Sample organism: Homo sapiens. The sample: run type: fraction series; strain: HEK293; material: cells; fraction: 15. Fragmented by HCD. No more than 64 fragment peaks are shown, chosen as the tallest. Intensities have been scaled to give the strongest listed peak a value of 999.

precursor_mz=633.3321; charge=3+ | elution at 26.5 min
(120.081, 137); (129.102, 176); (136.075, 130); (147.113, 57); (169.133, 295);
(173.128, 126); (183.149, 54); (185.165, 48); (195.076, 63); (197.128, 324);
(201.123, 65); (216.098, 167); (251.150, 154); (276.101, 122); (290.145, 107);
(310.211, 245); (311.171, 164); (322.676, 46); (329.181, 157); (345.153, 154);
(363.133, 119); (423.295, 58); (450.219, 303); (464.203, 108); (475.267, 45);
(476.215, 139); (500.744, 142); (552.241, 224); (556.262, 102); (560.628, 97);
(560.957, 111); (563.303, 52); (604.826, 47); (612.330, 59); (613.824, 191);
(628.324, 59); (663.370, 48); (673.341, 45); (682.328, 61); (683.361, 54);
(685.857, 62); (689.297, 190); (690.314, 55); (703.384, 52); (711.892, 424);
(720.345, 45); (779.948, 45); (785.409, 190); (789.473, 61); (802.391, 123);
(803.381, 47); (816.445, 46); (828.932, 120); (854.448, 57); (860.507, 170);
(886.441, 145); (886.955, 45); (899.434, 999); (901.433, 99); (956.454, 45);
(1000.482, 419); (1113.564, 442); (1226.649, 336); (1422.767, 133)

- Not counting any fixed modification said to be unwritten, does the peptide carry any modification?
  Yes, it carries oxidation on M4.

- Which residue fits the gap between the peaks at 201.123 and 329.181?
  The spacing of 128.058 matches glutamine (Q), whose residue mass is 128.059.

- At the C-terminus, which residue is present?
  The residue is aspartate (D).

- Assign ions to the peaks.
  y_2 +RD at 290.145 | y_4 +FD at 552.241 | y_5 +H at 689.297 | y_5²⁺ at 345.153 | y_6 +L at 802.391 | y_7 +P at 899.434 | y_7²⁺ at 450.219 | y_8 +T at 1000.482 | y_8²⁺ at 500.744 | y_9 +L at 1113.564 | y_10 +I at 1226.649 | y_10²⁺ at 613.824 | y_11²⁺ +V at 663.370 | y_12 +P at 1422.767 | y_12²⁺ at 711.892 | b_2 +IS at 201.123 | b_3 +Q at 329.181 | b_4 +M[+15.9949] at 476.215 | y_10-H2O²⁺ at 604.826 | y_12-NH3²⁺ at 703.384 | b_3-H2O at 311.171 | a_2 at 173.128 | PV-CO internal at 169.133 | PV internal at 197.128 | SQ internal at 216.098 | LH internal at 251.150 | QM[+15.9949] internal at 276.101 | PVI internal at 310.211 | SQM[+15.9949] internal at 363.133 | PVIL internal at 423.295 | HFDR internal at 556.262 | F immonium at 120.081

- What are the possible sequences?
  ISQM[+15.9949]PVILTPLHFDRD
Probability: 0.99

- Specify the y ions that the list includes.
  y2, y4, y5, y6, y7, y8, y9, y10, y11 and y12.

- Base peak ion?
  The peak at m/z 899.434 is y_7: the last 7 residues (PLHFDRD), charge 1+.

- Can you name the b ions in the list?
  b2, b3 and b4.

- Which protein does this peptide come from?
  GMP synthase [glutamine-hydrolyzing] (GMPS, P49915), residues 608 to 623.